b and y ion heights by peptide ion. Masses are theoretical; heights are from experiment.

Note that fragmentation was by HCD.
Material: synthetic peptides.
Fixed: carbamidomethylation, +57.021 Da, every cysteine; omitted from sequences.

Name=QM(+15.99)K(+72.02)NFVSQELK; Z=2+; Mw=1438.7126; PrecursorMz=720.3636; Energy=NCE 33
m/z (Th)	norm. int.	label
147.113	100	y1
260.197	47	y2
276.101	21	b2
352.203	24	y6^2
389.239	19	y3
604.330	75	y5
656.334	26	y10^2
703.398	31	y6
850.467	30	y7
964.510	40	y8
1164.626	44	y9

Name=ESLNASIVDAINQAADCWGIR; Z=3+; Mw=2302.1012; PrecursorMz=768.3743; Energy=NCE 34
m/z (Th)	norm. int.	label
175.119	32	y1
217.082	8	b2
288.203	9	y2
345.224	26	y3
444.209	3	b4
515.246	10	b5
531.304	20	y4
602.278	8	b6
652.314	4	y11^2
691.334	52	y5
715.362	9	b7
806.361	45	y6
814.430	4	b8
877.398	100	y7
929.457	12	b9
930.457	3	y17^2
948.436	87	y8
1000.495	9	b10
1076.494	22	y9
1190.537	56	y10
1303.621	6	y11
1489.685	4	y13

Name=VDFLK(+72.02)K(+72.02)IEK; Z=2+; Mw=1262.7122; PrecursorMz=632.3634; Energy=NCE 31
m/z (Th)	norm. int.	label
147.113	46	y1
215.103	69	b2
276.155	20	y2
362.171	37	b3
389.239	14	y3
395.239	4	y5^2
451.781	11	y6^2
475.255	2	b4
525.316	24	y7^2
582.829	1	y8^2
589.356	49	y4
675.371	2	b5
789.472	100	y5
875.487	3	b6
902.556	60	y6
1049.624	44	y7
1164.651	33	y8

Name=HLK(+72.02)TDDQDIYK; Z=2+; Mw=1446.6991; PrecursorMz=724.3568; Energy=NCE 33
m/z (Th)	norm. int.	label
147.113	45	y1
251.150	79	b2
310.176	60	y2
334.174	3	b5^2
391.688	5	b6^2
423.260	18	y3
451.266	22	b3
513.230	6	b8^2
538.287	9	y4
552.314	7	b4
666.346	16	y5
667.341	34	b5
781.373	11	y6
782.368	27	b6
896.400	12	y7
910.427	11	b7
997.447	34	y8
1025.453	100	b8
1138.537	36	b9
1197.563	64	y9
1301.601	8	b10
1310.647	25	y10

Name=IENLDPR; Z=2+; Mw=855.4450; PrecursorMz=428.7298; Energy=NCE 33
m/z (Th)	norm. int.	label
175.119	11	y1
243.134	9	b2
272.172	100	y2
357.177	3	b3
387.199	1	y3
470.261	1	b4
500.283	1	y4
585.288	1	b5
614.326	10	y5
743.368	9	y6

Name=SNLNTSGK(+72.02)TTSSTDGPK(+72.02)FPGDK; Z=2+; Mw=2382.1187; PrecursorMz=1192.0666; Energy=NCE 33
m/z (Th)	norm. int.	label
202.082	18	b2
262.140	6	y2
315.166	9	b3
416.214	100	y4
563.282	22	y5
860.451	10	y7
917.473	24	y8
1032.500	8	y9
1307.611	8	y12
1408.659	7	y13
1509.707	11	y14

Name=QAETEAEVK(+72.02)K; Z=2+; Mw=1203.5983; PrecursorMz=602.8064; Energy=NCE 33
m/z (Th)	norm. int.	label
147.113	35	y1
200.103	100	b2
347.229	3	y2
446.297	83	y3
529.754	10	b9^2
575.340	53	y4
876.467	7	y7

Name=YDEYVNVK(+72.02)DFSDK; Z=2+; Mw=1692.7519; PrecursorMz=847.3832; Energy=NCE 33
m/z (Th)	norm. int.	label
147.113	14	y1
262.140	14	y2
279.098	100	b2
349.172	27	y3
408.140	93	b3
496.240	45	y4
562.285	2	y9^2
571.203	13	b4
611.267	42	y5
670.272	2	b5
811.383	63	y6
883.383	2	b7
910.452	27	y7
1024.495	69	y8
1123.563	41	y9
1286.626	19	y10
1415.669	8	y11
1530.696	3	y12

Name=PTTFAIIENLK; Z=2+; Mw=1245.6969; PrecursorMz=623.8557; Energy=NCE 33
m/z (Th)	norm. int.	label
147.113	40	y1
199.108	67	b2
260.197	15	y2
300.155	20	b3
374.240	55	y3
447.224	10	b4
503.282	48	y4
518.261	23	b5
616.366	91	y5
631.345	16	b6
729.451	67	y6
800.488	100	y7
947.556	76	y8
987.515	10	b9
1048.604	100	y9
1149.651	63	y10